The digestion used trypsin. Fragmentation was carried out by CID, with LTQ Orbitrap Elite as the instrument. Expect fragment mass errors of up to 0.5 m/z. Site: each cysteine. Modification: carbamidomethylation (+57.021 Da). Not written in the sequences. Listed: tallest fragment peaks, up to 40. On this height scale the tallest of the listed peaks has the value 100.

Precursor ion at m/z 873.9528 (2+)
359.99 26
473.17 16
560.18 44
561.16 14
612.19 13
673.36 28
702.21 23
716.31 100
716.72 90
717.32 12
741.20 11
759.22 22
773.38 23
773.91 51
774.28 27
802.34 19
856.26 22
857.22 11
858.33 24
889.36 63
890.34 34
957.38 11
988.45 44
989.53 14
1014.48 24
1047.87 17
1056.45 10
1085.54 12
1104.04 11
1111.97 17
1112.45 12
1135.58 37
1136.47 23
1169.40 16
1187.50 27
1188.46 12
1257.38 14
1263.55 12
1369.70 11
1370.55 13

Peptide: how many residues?
Peptide length = 16 residues.

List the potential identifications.
SIDPAQFVSELSIGQR
Confidence in the match: 99%
Alternative assignments: n/a

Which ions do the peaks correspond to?
y3 = 359.99, y4 = 473.17, y5 = 560.18, y6 = 673.36, y7 = 802.34, y8 = 889.36, y9 = 988.45, y10 = 1135.58, y11 = 1263.55, y13^2 = 716.31, y14^2 = 773.91, b6 = 612.19, b7 = 759.22, b8 = 858.33, b11 = 1187.50, b7-H2O = 741.20, b10-H2O = 1056.45, b11-H2O = 1169.40, b13-H2O = 1369.70, b13-NH3 = 1370.55, y5 13C = 561.16, y8 13C = 890.34, y9 13C = 989.53, y10 13C = 1136.47, b11 13C = 1188.46

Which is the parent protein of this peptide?
Sugar ABC transporter (A4U53_25610, A0A179BNG9, Rhizobium leguminosarum), residues 133 to 148 (not unique: other genes encoding it, 2).

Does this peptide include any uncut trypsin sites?
No site was missed.

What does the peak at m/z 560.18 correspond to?
m/z 560.18 represents y5, namely the last 5 residues (SIGQR), charge 1+.